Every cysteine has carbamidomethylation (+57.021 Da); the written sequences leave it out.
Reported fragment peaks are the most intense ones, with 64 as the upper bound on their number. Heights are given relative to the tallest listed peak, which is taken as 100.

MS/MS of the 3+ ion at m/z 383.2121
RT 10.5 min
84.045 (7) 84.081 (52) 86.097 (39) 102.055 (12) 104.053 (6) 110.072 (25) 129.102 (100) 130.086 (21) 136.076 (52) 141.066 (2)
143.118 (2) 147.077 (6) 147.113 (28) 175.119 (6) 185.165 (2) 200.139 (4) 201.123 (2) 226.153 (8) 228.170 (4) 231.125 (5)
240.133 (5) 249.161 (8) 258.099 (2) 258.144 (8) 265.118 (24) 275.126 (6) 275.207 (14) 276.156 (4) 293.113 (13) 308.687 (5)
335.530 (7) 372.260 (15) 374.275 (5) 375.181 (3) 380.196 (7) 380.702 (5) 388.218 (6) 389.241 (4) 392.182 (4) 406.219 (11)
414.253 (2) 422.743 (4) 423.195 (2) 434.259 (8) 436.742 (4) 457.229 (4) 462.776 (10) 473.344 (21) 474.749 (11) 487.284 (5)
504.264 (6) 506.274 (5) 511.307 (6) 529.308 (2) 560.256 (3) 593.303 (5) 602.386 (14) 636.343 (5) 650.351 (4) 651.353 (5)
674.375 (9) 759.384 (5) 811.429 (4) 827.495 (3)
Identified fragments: y(1) +K (147.113); y(2) +E (276.156); y(3) +I (389.241); y(4) +D (504.264); y(6) +GI (674.375); y(7) +H (811.429); y(7)²⁺ (406.219); y(8)²⁺ +H (474.749); b(2) +AK (200.139); b(7) (759.384); b(7)²⁺ (380.196); b(8)²⁺ +I (436.742); y(1)-H2O (129.102); y(1)-NH3 (130.086); y(2)-H2O (258.144); b(4)-NH3 (457.229); immonium E-H2O (84.045); immonium K-NH3 (84.081); immonium L/I (86.097); immonium E (102.055); immonium H (110.072)
Match: AKHHGIDIEK, probability 0.99
Modified residues: none
Molecular formula: C50H82N16O15
Cleavages seen: 7 of 9
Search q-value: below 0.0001
Observed mass: 1146.614 Da

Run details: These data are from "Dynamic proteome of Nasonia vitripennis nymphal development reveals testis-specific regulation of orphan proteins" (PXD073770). Material from Nasonia vitripennis was analysed. The protease used was trypsin. The experiment used Q Exactive HF as its mass spectrometer.